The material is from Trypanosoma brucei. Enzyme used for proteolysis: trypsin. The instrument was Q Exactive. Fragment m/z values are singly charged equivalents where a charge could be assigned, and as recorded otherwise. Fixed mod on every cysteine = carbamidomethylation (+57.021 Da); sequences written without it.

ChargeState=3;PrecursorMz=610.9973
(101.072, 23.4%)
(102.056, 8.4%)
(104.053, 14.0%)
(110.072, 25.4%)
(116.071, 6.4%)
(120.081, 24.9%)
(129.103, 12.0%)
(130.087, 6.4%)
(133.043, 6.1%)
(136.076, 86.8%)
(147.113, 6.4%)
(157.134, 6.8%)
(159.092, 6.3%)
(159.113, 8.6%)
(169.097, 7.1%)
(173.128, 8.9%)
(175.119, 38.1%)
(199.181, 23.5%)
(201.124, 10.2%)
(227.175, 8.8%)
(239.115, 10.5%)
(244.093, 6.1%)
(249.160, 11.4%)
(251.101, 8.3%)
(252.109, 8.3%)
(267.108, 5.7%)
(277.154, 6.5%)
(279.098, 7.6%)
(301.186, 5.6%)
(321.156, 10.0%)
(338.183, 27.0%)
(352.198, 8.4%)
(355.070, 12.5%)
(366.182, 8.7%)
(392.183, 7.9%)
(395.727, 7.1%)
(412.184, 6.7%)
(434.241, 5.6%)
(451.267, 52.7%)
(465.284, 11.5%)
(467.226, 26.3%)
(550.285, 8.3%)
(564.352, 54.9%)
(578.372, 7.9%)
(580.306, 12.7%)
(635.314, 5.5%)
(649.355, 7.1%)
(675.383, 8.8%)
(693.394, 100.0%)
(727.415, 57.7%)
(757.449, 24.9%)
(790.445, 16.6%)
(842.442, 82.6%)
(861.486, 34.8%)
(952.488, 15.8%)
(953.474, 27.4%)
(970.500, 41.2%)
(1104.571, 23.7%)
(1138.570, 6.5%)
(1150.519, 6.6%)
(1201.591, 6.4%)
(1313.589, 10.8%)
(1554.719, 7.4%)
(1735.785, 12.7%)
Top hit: IITHLDPAQDYLLYR
Confidence in the match: 0.99
Monoisotopic mass: 1829.9676 Da | Precursor mass error: +1.4 ppm | Bond coverage: 12 of 14 | Measured neutral mass: 1829.970 Da | Order not shown by the fragments: T3-H4
Annotation:
* 175.119 = y1
* 338.183 = y2
* 451.267 = y3
* 564.352 = y4
* 727.415 = y5
* 842.442 = y6
* 970.500 = y7
* 227.175 = b2
* 465.284 = b4
* 578.372 = b5
* 693.394 = b6
* 790.445 = b7
* 395.727 = b7++
* 861.486 = b8
* 1104.571 = b10
* 321.156 = y2-NH3
* 434.241 = y3-NH3
* 952.488 = y7-H2O
* 953.474 = y7-NH3
* 675.383 = b6-H2O
* 199.181 = a2
* 169.097 = int(PA)
* 239.115 = int(TH)
* 244.093 = int(QD)
* 249.160 = int(YL-CO)
* 251.101 = int(DY-CO)
* 277.154 = int(YL)
* 279.098 = int(DY)
* 352.198 = int(ITH)
* 392.183 = int(DYL)
* 412.184 = int(DPAQ)
* 467.226 = int(THLD)
* 101.072 = imm. Q
* 110.072 = imm. H
* 136.076 = imm. Y